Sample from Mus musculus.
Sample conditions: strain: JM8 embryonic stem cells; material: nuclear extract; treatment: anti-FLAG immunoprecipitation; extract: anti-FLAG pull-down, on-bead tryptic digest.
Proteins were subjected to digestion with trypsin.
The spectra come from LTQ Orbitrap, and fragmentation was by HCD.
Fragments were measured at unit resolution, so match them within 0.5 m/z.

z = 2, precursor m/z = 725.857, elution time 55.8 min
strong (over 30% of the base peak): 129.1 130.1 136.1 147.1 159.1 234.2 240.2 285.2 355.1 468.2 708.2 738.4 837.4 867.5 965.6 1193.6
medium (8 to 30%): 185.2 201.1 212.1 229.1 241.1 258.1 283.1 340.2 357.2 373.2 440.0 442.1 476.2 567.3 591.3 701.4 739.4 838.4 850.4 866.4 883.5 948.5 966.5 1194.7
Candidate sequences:
- EQDLQVFDLESK	very strong, 99%
Modified residues: none; Monoisotopic mass: 1449.6987 Da; Bond coverage: 9 of 11; Precursor neutral mass: 1449.699 Da; Residues whose order the peaks leave open: E1-Q2, L9-E10
Peak identities: 129.1 = y1-H2O+; 147.1 = y1+; 234.2 = y2+; 240.2 = b2-H2O+; 258.1 = b2+; 355.1 = b3-H2O+; 373.2 = b3+; 468.2 = b4-H2O+; 476.2 = y4+; 591.3 = y5+; 738.4 = y6+; 739.4 = y6+ isotope; 837.4 = y7+; 838.4 = y7+ isotope; 948.5 = y8-NH3+; 965.6 = y8+; 966.5 = y8+ isotope; 1193.6 = y10+; 1194.7 = y10+ isotope